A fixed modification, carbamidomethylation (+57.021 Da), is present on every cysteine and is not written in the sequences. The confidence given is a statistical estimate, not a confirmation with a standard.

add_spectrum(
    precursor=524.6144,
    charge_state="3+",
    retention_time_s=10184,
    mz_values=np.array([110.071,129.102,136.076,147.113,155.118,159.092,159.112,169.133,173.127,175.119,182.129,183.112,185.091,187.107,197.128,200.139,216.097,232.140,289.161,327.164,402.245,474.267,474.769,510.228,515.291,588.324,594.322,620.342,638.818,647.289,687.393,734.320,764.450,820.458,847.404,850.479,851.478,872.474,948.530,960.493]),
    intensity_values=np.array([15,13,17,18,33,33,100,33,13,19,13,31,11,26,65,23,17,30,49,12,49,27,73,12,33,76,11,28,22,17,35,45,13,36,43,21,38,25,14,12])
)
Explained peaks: y1 175.119; y2 232.140; y3 289.161; y4 402.245; y5 588.324; y6 687.393; y8 872.474; b2 187.107; b4-H2O 327.164; a2 159.112; imm. W 159.092
Possible peptides:
- SVSALNQGQVWIGGR, probability 0.99
PTMs: none
Calculated mass: 1570.8216 Da
Precursor error: -0.1 ppm
Explained intensity: 38%
Bond coverage: 8 of 14
From protein: Bone marrow proteoglycan (PRG2, P13727)
Location: 148-162
Species: Homo sapiens
Neutral mass: 1570.821 Da

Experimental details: Species: Homo sapiens. Sample conditions: fraction: 10. For these spectra the fragmentation method was HCD.